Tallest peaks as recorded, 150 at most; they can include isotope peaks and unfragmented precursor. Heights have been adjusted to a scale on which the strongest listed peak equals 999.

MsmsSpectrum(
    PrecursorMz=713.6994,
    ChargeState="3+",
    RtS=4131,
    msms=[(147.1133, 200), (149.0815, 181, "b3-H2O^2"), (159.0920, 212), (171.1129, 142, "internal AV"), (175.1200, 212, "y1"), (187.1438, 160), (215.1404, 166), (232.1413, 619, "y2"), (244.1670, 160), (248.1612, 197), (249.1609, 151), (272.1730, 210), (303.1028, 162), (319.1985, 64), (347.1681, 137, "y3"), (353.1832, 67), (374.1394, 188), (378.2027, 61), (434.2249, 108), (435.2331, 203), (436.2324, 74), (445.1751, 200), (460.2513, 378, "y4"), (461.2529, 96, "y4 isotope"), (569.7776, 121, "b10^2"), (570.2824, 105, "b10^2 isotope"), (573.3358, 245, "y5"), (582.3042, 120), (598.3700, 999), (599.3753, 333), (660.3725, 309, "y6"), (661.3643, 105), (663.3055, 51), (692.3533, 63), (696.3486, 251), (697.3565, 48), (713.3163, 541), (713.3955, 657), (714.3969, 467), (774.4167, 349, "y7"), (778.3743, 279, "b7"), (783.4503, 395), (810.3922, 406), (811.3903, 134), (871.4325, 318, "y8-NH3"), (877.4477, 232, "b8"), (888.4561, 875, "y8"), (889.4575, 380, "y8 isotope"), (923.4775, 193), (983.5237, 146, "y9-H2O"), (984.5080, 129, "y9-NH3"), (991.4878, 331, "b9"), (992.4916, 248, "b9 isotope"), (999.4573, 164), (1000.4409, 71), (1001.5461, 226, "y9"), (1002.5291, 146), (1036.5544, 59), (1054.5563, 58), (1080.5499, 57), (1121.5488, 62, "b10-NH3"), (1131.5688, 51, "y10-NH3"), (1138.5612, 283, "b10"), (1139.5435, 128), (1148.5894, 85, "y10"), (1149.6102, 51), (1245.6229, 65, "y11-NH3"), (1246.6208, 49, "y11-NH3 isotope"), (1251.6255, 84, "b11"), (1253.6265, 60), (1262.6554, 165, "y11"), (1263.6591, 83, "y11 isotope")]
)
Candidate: KEGYTQAVNFLNNSILDGR
Confidence in the match: very high, 99%
Modifications: none
Monoisotopic mass: 2138.0756 Da
Error: +0.3 ppm
Protein: Nuclear cap-binding protein subunit 2 (PF3D7_0415500, Q8I1T2)
Protein positions: 85-103
Organism: Plasmodium falciparum
Order not fixed by the main ion series: K1-A7

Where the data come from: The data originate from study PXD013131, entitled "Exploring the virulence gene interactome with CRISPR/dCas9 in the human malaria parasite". The sample originates from Plasmodium falciparum 3D7. Experimental condition: strain: 3D7. Digestion enzyme: trypsin. Measured on Q Exactive HF-X (HCD).